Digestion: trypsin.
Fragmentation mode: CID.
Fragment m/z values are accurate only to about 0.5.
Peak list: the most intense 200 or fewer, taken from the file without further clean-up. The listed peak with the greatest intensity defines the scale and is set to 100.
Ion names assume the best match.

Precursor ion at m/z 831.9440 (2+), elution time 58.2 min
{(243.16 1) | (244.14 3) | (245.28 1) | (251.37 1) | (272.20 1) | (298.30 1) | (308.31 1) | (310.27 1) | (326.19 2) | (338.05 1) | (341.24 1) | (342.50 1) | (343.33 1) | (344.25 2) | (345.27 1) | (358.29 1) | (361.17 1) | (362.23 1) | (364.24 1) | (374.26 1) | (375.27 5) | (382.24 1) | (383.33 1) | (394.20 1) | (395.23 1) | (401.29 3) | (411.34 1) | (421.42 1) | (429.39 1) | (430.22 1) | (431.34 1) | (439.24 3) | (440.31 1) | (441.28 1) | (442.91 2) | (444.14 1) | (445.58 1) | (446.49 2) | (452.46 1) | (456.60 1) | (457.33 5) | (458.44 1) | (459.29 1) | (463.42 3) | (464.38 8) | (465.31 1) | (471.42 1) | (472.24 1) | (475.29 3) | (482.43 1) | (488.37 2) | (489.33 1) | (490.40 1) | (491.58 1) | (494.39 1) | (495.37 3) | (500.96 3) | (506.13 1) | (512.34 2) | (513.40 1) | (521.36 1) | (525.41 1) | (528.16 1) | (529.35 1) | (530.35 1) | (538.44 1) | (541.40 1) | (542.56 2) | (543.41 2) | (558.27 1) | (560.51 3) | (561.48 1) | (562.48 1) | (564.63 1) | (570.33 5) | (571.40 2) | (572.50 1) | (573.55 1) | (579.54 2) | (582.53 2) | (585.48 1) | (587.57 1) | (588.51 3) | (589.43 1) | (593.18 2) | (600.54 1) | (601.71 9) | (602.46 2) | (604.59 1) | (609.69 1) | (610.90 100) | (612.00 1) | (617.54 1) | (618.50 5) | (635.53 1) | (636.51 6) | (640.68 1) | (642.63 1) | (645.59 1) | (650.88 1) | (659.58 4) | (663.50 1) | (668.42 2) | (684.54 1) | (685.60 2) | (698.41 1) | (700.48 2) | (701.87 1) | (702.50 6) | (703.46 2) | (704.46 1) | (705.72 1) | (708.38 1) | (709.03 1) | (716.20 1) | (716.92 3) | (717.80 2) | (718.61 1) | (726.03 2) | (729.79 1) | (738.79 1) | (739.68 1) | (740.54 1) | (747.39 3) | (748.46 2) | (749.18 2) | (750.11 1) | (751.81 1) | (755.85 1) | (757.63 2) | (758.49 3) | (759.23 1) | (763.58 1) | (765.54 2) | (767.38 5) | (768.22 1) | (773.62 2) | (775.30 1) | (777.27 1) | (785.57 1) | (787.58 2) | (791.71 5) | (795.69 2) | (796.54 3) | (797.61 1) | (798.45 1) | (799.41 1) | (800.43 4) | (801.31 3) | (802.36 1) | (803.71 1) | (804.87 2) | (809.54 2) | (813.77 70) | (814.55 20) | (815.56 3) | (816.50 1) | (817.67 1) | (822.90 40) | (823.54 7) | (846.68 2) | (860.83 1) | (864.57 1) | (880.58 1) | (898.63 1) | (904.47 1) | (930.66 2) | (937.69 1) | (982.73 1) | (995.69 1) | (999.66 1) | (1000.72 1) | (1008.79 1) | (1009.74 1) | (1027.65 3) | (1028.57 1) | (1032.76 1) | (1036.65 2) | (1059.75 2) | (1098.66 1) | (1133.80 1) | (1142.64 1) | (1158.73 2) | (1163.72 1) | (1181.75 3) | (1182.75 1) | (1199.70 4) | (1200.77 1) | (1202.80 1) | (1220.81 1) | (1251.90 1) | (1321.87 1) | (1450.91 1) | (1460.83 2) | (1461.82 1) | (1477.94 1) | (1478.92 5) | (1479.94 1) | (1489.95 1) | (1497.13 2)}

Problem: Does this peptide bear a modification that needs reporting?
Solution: Yes (a heavy SILAC label on K7, a heavy SILAC label on R13 and a heavy SILAC label on R14).

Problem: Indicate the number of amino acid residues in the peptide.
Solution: Length: 14 residues.

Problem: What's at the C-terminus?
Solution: Residue: arginine (R).

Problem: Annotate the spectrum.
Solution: 464.38 y3 +LR[Label:13C(6)15N(4)]R[Label:13C(6)15N(4)], 636.51 y5 +GD, 500.96 y8^2 +K[Label:13C(6)15N(2)]VE, 610.90 y10^2 +GY, 1027.65 b9, 1199.70 b11 +GD, 1478.92 b13 +LR[Label:13C(6)15N(4)], 446.49 y3-H2O, 618.50 y5-H2O, 601.71 y10-H2O^2, 1181.75 b11-H2O, 822.90 precursor-H2O^2, 465.31 y3 13C, 1028.57 b9 13C, 1182.75 b11-H2O 13C, 1200.77 b11 13C, 1479.94 b13 13C

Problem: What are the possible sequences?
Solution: EVVDGYK[Label:13C(6)15N(2)]VEGDLR[Label:13C(6)15N(4)]R[Label:13C(6)15N(4)], 0.99